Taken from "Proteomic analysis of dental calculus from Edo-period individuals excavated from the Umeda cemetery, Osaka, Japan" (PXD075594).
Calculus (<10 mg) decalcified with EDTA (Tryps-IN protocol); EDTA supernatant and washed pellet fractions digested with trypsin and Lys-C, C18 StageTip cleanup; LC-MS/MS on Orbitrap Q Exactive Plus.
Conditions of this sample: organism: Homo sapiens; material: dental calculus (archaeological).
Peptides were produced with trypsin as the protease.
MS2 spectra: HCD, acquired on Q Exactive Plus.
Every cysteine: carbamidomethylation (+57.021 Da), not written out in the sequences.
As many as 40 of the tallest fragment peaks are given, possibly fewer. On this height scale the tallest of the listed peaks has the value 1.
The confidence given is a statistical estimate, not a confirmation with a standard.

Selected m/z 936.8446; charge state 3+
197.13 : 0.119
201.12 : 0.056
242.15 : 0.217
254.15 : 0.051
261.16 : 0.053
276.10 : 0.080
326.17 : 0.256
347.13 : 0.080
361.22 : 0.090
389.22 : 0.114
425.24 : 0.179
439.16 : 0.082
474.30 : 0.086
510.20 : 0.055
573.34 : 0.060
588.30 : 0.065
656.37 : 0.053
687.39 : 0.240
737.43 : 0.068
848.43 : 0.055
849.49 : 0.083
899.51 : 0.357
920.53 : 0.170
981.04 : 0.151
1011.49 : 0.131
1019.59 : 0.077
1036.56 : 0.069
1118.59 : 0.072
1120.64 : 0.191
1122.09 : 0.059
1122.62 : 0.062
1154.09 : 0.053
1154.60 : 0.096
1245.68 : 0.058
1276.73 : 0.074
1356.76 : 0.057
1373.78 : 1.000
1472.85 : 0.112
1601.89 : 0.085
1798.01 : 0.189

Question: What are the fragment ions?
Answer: 849.49 y7 | 920.53 y8 | 1019.59 y9 | 1120.64 y10 | 1276.73 y12 | 1373.78 y13 | 687.39 y13^2 | 1472.85 y14 | 1601.89 y15 | 1798.01 y17 | 899.51 y17^2 | 981.04 y18^2 | 1118.59 y20^2 | 242.15 b3 | 389.22 b4 | 573.34 b6 | 848.43 b8 | 1011.49 b9 | 201.12 y2-17 | 1356.76 y13-17 | 1036.56 y19-17^2 | 656.37 b7-64 | 361.22 a4 | 197.13 int PV | 254.15 int VPG | 261.16 int LF | 276.10 int M[+15.9949]Q | 326.17 int PVE | 347.13 int AM[+15.9949]Q | 425.24 int PVEV | 439.16 int M[+15.9949]QY | 510.20 int AM[+15.9949]QY

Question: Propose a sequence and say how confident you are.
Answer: {"AGLFLAM[+15.9949]QYPVEVPGVTVANFLRTAK": "99%"}

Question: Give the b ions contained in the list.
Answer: b3, b4, b6, b8 and b9.

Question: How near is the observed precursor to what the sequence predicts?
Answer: m/z calculated: 936.8421. Resulting error: +2.7 ppm.